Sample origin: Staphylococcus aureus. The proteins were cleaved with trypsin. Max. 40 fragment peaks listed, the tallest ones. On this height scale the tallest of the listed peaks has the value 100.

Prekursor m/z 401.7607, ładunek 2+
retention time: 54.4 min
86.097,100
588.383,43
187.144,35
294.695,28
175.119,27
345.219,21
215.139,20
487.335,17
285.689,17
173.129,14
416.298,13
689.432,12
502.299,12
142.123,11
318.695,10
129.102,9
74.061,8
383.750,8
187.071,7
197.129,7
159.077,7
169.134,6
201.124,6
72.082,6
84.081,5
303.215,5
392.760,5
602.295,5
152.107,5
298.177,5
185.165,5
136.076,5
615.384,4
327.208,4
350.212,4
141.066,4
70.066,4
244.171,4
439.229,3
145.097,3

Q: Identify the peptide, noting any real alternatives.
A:
1) LTTAIKR	almost certain, 99%

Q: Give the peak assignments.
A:
* 74.06 = imm(T)
* 84.08 = imm(K-NH3)
* 86.10 = imm(L/I)
* 175.12 = y1+
* 187.14 = a2+
* 197.13 = b2-H2O+
* 215.14 = b2+
* 244.17 = y4++
* 285.69 = y5-H2O++
* 294.70 = y5++
* 298.18 = b3-H2O+
* 303.22 = y2+
* 345.22 = y6++
* 392.76 = parent-H2O++
* 416.30 = y3+
* 487.34 = y4+
* 588.38 = y5+
* 689.43 = y6+

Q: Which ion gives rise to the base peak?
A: The peak at m/z 86.097 comes from imm(L/I), that is, the immonium ion of leucine or isoleucine.

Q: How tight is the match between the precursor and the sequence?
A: Compared with the calculated m/z (401.7609), the error amounts to -0.5 ppm.

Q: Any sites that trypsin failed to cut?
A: The chain stayed uncut after K6, which makes 1.

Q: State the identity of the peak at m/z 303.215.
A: That peak, m/z 303.215, is y2+: the last 2 residues (KR), charge 1+.